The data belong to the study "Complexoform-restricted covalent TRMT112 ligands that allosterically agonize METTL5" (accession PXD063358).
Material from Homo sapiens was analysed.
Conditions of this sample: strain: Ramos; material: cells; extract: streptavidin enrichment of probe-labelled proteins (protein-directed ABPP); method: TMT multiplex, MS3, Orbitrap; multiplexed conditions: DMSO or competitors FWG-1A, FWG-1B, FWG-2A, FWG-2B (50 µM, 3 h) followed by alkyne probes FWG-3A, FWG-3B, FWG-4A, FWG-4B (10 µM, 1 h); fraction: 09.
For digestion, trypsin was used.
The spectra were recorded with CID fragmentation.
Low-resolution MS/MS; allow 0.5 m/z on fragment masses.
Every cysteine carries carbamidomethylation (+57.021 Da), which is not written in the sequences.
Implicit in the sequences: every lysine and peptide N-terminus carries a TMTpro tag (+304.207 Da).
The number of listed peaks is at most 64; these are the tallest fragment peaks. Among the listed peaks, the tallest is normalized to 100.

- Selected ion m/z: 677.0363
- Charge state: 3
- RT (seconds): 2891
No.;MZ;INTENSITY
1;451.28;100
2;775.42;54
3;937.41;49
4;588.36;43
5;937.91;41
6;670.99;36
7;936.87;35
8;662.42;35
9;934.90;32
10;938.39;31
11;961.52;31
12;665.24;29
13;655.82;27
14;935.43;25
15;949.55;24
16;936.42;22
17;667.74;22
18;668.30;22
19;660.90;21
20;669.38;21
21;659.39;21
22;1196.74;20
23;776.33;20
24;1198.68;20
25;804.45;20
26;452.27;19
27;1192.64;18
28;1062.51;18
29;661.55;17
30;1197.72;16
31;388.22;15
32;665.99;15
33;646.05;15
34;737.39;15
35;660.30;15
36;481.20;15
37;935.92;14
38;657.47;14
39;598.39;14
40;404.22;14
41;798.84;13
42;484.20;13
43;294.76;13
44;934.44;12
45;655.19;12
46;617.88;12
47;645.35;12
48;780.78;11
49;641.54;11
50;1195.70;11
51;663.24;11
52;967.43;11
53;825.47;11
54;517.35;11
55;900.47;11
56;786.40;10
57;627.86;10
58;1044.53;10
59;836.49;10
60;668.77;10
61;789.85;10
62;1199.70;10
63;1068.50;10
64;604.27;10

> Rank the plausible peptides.
#1 QTQLWTYESHK (0.99)

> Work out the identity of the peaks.
- y2^2, 294.76
- y1, 451.28
- y1 isotope, 452.27
- b5^2, 481.20
- y5^2, 484.20
- y2, 588.36
- b7-H2O^2, 604.27
- y7^2, 627.86
- b3-NH3, 645.35
- b3, 662.42
- b3 isotope, 663.24
- precursor-H2O^3, 670.99
- b4, 775.42
- b4 isotope, 776.33
- y4-H2O, 786.40
- b10^2 or y10-H2O^2, 789.85
- y10^2, 798.84
- y4, 804.45
- b5, 961.52
- y5, 967.43
- b6-H2O, 1044.53
- b6, 1062.51
- y6, 1068.50

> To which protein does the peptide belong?
Mitochondrial glutathione transporter SLC25A40 (SLC25A40, Q8TBP6), residues 264 to 274.

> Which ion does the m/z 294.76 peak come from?
Ion y2^2 is the peak at m/z 294.76: the last 2 residues (HK), charge 2+.

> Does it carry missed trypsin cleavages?
Count: 0.